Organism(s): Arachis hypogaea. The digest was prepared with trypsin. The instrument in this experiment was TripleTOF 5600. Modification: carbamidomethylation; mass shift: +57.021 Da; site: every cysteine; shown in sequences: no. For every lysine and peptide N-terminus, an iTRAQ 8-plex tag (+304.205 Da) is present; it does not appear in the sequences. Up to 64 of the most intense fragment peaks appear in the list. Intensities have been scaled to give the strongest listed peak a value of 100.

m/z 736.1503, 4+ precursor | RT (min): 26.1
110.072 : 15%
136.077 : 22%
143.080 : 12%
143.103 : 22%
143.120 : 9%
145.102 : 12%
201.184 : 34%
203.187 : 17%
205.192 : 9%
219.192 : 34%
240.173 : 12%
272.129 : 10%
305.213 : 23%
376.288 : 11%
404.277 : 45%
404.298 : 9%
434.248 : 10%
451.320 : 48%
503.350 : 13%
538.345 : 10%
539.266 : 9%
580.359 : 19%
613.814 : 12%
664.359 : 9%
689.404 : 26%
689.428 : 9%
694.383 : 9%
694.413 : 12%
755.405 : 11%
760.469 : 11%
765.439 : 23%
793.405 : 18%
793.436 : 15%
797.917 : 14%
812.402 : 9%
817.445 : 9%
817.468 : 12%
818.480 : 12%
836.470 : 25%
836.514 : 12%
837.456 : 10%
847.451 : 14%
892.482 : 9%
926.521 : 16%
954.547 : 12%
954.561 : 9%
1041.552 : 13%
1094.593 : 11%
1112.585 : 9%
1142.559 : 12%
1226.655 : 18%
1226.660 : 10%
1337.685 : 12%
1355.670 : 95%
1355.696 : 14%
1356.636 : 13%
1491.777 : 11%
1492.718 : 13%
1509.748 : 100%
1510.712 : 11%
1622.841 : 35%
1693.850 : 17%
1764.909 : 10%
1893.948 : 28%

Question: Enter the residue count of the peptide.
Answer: It has 24 residues.

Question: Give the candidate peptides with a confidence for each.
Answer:
1. VVADAGHSANEPGIAAELVAANEK, confident, 99%

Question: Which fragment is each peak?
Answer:
  110.072 imm(H)
  143.080 int. AA
  305.213 tag ion
  376.288 a_1
  404.277 b_1
  451.320 y_1
  503.350 b_2
  580.359 y_2
  613.814 b_10^2
  689.404 b_4
  694.413 y_3
  765.439 y_4
  817.468 b_6
  818.480 y_5-H2O
  836.470 y_5
  847.451 b_15^2
  954.547 b_7
  1041.552 b_8
  1094.593 b_9-H2O
  1112.585 b_9
  1226.655 b_10
  1337.685 b_11-H2O
  1355.696 b_11
  1491.777 b_13-H2O
  1492.718 b_13-NH3
  1509.748 b_13
  1622.841 b_14
  1693.850 b_15
  1764.909 b_16
  1893.948 b_17

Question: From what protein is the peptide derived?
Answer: Proline iminopeptidase (Ahy_B10g100816, A0A444WXU4), residues 373 to 396.

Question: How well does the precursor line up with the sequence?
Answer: The calculated m/z is 736.1514, so the error is -1.5 ppm.

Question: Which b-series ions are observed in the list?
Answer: b1, b2, b4, b6, b7, b8, b9, b10, b11, b13, b14, b15, b16 and b17.

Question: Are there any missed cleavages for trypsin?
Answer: The peptide contains none.